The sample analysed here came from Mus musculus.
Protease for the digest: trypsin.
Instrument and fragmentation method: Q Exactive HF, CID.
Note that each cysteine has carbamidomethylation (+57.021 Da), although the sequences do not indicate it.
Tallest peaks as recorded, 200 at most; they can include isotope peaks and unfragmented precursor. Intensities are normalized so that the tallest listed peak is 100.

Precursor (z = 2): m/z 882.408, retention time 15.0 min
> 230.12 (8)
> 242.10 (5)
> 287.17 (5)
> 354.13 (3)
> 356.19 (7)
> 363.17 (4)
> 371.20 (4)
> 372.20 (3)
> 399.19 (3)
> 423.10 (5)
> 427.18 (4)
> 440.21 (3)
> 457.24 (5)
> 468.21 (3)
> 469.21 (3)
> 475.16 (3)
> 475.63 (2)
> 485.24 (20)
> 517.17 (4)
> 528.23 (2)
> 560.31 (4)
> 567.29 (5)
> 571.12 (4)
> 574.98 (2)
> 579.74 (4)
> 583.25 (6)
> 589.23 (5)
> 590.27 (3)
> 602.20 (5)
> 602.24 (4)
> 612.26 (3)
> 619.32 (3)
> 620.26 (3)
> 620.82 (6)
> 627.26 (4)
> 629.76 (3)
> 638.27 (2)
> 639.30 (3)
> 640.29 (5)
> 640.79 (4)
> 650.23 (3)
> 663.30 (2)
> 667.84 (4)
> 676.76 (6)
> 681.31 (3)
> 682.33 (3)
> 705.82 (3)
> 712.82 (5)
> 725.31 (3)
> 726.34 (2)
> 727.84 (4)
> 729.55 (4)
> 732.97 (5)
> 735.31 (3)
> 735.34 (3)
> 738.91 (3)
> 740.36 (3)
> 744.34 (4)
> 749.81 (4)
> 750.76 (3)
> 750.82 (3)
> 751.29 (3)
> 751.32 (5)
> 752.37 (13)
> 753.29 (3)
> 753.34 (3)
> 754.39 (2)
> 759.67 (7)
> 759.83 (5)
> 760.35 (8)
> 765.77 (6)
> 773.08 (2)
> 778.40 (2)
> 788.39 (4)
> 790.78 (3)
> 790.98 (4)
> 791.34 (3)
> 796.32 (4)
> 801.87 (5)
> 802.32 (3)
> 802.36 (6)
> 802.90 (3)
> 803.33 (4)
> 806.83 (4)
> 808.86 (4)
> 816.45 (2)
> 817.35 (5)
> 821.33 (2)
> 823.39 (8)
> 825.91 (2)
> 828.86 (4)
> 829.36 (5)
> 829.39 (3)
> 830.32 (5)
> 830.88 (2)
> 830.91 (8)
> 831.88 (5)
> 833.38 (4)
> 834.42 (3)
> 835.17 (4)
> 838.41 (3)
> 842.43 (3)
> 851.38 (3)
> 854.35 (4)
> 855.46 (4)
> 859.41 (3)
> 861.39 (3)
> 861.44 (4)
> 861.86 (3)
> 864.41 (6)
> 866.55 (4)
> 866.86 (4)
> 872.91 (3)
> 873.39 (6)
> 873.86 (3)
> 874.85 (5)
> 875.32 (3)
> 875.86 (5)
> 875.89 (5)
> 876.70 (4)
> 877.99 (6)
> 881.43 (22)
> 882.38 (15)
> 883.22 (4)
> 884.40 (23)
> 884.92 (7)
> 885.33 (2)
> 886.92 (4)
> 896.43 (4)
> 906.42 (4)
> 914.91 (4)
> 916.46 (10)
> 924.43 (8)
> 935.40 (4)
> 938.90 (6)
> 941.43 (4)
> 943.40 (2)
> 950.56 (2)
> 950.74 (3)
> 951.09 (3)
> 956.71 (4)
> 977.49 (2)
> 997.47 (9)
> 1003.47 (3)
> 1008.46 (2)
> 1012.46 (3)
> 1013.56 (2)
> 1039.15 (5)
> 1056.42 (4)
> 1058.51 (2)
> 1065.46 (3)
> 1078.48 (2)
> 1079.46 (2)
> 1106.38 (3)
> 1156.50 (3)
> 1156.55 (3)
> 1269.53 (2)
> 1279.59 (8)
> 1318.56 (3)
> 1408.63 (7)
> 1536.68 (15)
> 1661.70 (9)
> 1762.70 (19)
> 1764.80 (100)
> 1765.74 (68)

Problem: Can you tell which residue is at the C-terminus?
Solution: The residue is lysine (K).

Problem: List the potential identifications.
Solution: NIQEPEETAANQEYK, almost certain

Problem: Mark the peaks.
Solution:
mz,ion
356.19,b3
457.24,a4
468.21,b4-17
485.24,b4
567.29,y4
583.25,y10-17(2+)
640.29,y11(2+)
640.79,y11(2+) iso1
663.30,y5-18
681.31,y5
735.34,y6-17
752.37,y6
759.83,y13-18(2+)
760.35,y13-17(2+)
823.39,y7
873.39,prec-18(2+)
906.42,y8-18
924.43,y8
941.43,b8
1012.46,b9
1279.59,y11
1408.63,y12
1536.68,y13

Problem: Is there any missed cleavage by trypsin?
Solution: None.